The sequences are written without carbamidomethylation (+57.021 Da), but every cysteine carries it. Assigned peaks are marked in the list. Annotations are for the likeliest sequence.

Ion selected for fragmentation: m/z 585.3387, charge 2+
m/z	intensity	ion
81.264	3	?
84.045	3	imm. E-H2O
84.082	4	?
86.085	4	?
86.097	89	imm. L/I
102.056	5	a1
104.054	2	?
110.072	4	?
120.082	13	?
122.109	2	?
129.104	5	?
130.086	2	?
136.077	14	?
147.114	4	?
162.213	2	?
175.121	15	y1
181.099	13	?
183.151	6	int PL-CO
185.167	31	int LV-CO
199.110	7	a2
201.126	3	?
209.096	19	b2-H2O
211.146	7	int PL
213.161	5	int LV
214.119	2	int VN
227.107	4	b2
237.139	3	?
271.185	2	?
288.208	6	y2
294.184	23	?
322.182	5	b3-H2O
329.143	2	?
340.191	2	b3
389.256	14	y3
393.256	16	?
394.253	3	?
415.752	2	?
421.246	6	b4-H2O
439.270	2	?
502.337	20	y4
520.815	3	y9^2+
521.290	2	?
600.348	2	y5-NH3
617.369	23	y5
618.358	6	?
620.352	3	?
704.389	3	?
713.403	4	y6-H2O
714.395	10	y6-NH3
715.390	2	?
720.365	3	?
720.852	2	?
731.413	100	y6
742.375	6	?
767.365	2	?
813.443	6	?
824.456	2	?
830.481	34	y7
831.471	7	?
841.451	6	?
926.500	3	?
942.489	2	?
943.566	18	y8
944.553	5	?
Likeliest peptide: EPLVNDLTLR
ID confidence: 99%
Modifications: none; Precursor error: +15.1 ppm; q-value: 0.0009; Protein's organism: Homo sapiens; Observed mass: 1168.663 Da; Peptide ends: one end was not made by the enzyme; Residues whose order the peaks leave open: none

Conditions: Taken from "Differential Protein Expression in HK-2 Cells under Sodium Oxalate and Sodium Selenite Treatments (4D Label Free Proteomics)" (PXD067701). Sample from Homo sapiens. Sample conditions: strain: HK-2; material: cells. The digesting enzyme was trypsin. Instrument and fragmentation method: Q Exactive, HCD.